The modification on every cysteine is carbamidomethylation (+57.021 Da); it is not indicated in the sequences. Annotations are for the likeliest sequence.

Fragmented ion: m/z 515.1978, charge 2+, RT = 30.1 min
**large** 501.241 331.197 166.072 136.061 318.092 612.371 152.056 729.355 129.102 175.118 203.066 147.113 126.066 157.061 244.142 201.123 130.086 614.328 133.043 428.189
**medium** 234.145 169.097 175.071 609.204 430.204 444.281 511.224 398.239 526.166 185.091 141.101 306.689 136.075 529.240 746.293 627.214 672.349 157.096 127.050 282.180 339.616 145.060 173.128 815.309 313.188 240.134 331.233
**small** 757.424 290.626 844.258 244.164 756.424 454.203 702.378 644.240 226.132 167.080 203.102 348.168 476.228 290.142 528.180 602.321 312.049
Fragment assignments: 175.118 is y1; 290.142 is y2; 528.180 is y4; 203.066 is b2; 318.092 is b3; 430.204 is y4-H3PO4; 501.241 is y5-H3PO4; 614.328 is y6-H3PO4; 729.355 is y7-H3PO4; 175.071 is a2
Ranking:
1) SDDIAS[Phospho]ADR (prob. 99%)
Chemical formula: C36H61N12O21P; Calculated mass: 1028.3812 Da; Precursor error: -0.1 ppm; Share of listed intensity explained: 27%; Bond coverage: 5 of 8; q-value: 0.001; Species: Mus musculus; Order not fixed by the main ion series: S1-D2, I4-A5, S6-A7

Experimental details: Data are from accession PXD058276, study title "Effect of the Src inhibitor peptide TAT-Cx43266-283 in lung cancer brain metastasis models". Material from Mus musculus was analysed. Lysis in 8 M urea/HEPES with phosphatase inhibitors, reduction with DTT, alkylation with iodoacetamide, immobilized trypsin digestion, AssayMAP Bravo desalting and TiO2 phosphopeptide enrichment; LC-MS/MS on a Q Exactive. Sample details: extract: phosphopeptides (titanium dioxide enrichment). The proteins were cleaved with trypsin. Spectrometer: Q Exactive.